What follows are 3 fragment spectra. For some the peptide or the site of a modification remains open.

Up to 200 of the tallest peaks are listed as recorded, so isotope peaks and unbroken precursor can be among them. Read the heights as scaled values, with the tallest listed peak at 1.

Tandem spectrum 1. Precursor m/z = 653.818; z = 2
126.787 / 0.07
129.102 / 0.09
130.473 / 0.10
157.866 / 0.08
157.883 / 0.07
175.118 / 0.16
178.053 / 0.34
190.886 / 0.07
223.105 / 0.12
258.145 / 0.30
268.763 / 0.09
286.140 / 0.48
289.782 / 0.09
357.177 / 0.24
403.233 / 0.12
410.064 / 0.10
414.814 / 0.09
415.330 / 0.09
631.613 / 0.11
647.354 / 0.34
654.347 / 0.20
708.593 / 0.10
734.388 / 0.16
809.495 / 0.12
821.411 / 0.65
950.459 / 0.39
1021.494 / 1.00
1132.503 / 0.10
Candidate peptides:
1. K[+27.9949]EAESSPFVER - 90%
PTMs: formylation on K1 | Organism: Homo sapiens
Fragment assignments:
| m/z | ion |
|---|---|
| 129.102 | a1 |
| 175.118 | y1 |
| 258.145 | a2 |
| 286.140 | b2 |
| 357.177 | b3 |
| 403.233 | y3 |
| 647.354 | y5 |
| 734.388 | y6 |
| 821.411 | y7 |
| 950.459 | y8 |
| 1021.494 | y9 |
| 1132.503 | b10 |

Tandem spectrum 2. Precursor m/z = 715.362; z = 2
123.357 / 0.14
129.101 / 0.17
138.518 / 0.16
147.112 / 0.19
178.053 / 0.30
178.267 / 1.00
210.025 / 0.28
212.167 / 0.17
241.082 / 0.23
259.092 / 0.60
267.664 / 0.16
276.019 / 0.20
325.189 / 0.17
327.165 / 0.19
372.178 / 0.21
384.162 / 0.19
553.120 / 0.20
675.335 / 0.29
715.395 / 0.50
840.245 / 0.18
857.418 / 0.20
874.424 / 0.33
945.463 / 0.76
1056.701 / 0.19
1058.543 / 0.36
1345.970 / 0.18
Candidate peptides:
1. EEILAQAK[+27.9949]ENEK - 85%
PTMs: formylation on K8 | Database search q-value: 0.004 | Organism: Homo sapiens
Fragment assignments:
| m/z | ion |
|---|---|
| 129.101 | y1-H2O |
| 147.112 | y1 |
| 241.082 | b2-H2O |
| 259.092 | b2 |
| 372.178 | b3 |
| 675.335 | y5 |
| 874.424 | y7 |
| 945.463 | y8 |
| 1058.543 | y9 |

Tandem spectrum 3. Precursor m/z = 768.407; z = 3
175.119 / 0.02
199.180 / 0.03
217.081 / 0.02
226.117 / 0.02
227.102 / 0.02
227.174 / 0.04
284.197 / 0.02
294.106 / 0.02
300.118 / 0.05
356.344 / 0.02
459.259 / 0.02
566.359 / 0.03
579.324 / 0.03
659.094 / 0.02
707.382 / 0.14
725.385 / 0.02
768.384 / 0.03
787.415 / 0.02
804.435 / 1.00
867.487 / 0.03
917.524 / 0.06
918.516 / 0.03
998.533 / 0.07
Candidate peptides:
1. IIGLDQVAGMSETALPGAFK[+27.9949]TR - 40%
Fragment assignments:
| m/z | ion |
|---|---|
| 175.119 | y1 |
| 199.180 | a2 |
| 217.081 | int. SE |
| 226.117 | int. PGA |
| 227.174 | b2 |
| 284.197 | b3 |
| 459.259 | y8²⁺ |
| 579.324 | y4 |
| 707.382 | y6 |
| 787.415 | y7-NH3 |
| 804.435 | y7 |
| 867.487 | b9 |
| 917.524 | y8 |
| 998.533 | b10 |

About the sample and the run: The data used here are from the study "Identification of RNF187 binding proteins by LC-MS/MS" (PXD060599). Sample source (organism): Homo sapiens. The study asks which proteins bind the E3 ubiquitin ligase RNF187 in human spermatogonial stem cells. A human spermatogonial stem cell line was transfected with either a GFP control plasmid or a Flag-RNF187 plasmid. Anti-Flag immunoprecipitates were analysed by in-gel digestion and label-free LC-MS/MS. Anti-Flag immunoprecipitation from transfected SSC lysates; SDS-PAGE, in-gel DTT/IAA reduction-alkylation, trypsin digestion, StageTip desalting; nano-LC (Easy-nLC 1200, C18 75 µm x 160 mm) on Orbitrap Fusion Lumos, DDA, HCD, label-free. Conditions of this sample: strain: human spermatogonial stem cell line; material: cell lysate immunoprecipitate; treatment: Flag-RNF187 bait (anti-Flag IP); genotype: overexpression of Flag-RNF187; medium: DMEM/F-12 with 10% FBS; extract: anti-Flag immunoprecipitation, in-gel tryptic digest. The protein sample was treated with trypsin for digestion. The mass spectrometer was Orbitrap Fusion Lumos. Peaks come from MaxQuant's processed lists, in which most multiply charged fragments are given as 1+.